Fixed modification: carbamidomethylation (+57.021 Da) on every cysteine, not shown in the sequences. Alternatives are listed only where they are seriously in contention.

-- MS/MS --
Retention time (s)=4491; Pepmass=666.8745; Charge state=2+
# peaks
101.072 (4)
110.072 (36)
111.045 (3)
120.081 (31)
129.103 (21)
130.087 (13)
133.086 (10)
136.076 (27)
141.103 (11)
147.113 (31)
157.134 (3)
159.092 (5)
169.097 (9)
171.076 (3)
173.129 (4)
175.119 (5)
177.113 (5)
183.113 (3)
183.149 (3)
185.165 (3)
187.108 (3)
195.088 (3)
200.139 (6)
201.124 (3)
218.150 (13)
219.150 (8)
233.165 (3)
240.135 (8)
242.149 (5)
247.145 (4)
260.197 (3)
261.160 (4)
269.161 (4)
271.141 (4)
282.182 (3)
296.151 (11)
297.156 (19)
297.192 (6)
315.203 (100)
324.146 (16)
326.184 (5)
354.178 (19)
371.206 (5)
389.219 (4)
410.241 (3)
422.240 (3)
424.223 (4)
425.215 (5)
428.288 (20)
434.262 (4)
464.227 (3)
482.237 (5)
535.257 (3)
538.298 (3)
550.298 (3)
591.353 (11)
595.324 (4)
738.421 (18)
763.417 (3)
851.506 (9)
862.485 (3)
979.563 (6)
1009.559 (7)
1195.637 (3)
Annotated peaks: 101.072 -> imm. Q, 120.081 -> imm. F, 129.103 -> y1-H2O, 130.087 -> y1-NH3, 136.076 -> imm. Y, 141.103 -> PA-CO internal, 147.113 -> y1, 169.097 -> PA internal, 200.139 -> y2-H2O, 201.124 -> y2-NH3, 218.150 -> y2, 233.165 -> LF-CO internal, 242.149 -> QL internal, 261.160 -> LF internal, 282.182 -> LPA internal, 297.192 -> y3-H2O, 315.203 -> y3, 326.184 -> a2, 354.178 -> b2, 371.206 -> K(+114.04)Q internal, 389.219 -> QLF internal, 424.223 -> LFY internal, 428.288 -> y4, 464.227 -> b3-H2O, 482.237 -> b3, 591.353 -> y5, 595.324 -> b4, 738.421 -> y6, 851.506 -> y7, 979.563 -> y8
Best match: (-17.03)-QK(+114.04)QLFYLPAK (confidence 90%)
Mods: cyclisation to pyroglutamate on the N-terminus and a diglycine remnant of ubiquitin on K2; Elemental formula: C64H97N15O16; Calculated monoisotopic mass: 1331.7238 Da; Matched intensity: 66%; Taxon: Homo sapiens
Likely also present: HWFVLTDSSLK [z=2] - 260.197 -> y2, 324.146 -> b2, 434.262 -> y4, 763.417 -> y7, 862.485 -> y8, 1009.559 -> y9, 1195.637 -> y10

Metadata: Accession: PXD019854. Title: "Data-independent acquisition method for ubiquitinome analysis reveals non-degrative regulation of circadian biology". In terms of species, the sample is from Homo sapiens. Recorded for this sample: strain: U2OS; material: cells; treatment: MG132 (proteasome inhibitor); dose: 10 µM; time: 4 h; medium: DMEM with 10% fetal bovine serum; extract: diGly (K-ε-GG) antibody enrichment; fraction: pool P1. Proteins were cut into peptides with trypsin. Data were collected with HCD fragmentation on Q Exactive.